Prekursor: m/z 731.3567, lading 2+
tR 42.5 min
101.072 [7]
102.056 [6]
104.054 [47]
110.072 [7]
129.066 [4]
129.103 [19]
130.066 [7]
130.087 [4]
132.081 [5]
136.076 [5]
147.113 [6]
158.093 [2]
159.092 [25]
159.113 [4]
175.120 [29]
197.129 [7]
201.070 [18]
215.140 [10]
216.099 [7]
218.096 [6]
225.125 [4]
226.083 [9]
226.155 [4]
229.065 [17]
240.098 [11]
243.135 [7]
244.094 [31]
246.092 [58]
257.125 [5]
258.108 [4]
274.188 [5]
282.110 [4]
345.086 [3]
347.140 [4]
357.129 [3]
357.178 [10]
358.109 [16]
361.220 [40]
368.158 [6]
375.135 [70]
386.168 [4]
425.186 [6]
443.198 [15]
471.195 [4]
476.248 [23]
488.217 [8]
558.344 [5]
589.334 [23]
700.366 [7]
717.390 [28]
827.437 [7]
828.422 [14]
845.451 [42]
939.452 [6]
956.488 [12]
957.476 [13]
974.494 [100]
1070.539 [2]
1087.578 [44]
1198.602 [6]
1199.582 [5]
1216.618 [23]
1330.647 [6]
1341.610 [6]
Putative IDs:
#1 MNEIEQQLDSVR [confident, 99%]
Modified residues: none
Monoisotopic mass: 1460.6929 Da
Precursor mass error: +4.0 ppm
Explained intensity: 81%
Backbone bonds with an ion: 10 of 11
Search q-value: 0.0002
From protein: Uncharacterized protein (DDB_G0294587, Q1ZXP2)
Residues: 239-250
Neutral mass: 1460.699 Da
Order taken from the database: M1-N2
Peak annotations: 101.072 -> Imm-Q, 102.056 -> Imm-E, 104.054 -> Imm-M, 158.093 -> y1-NH3, 175.120 -> y1, 215.140 -> int EI-CO, 216.099 -> int NE-CO, 218.096 -> a2, 225.125 -> int EI-H2O, 226.083 -> int NE-H2O, 229.065 -> b2-NH3, 240.098 -> int EQ-H2O, 243.135 -> int EI, 244.094 -> int NE, 246.092 -> b2, 257.125 -> int QQ, 258.108 -> int EQ, 274.188 -> y2, 347.140 -> a3, 357.178 -> int NEI, 358.109 -> b3-NH3, 361.220 -> y3, 368.158 -> int EQQ-H2O, 375.135 -> b3, 386.168 -> int EQQ, 471.195 -> b4-NH3, 476.248 -> y4, 488.217 -> b4, 589.334 -> y5, 700.366 -> y6-NH3, 717.390 -> y6, 827.437 -> y7-H2O, 828.422 -> y7-NH3, 845.451 -> y7, 956.488 -> y8-H2O, 957.476 -> y8-NH3, 974.494 -> y8, 1087.578 -> y9, 1198.602 -> y10-H2O, 1216.618 -> y10

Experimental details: The material is from Dictyostelium discoideum. Enzyme: trypsin. Fragmentation by HCD; spectra measured on Q Exactive.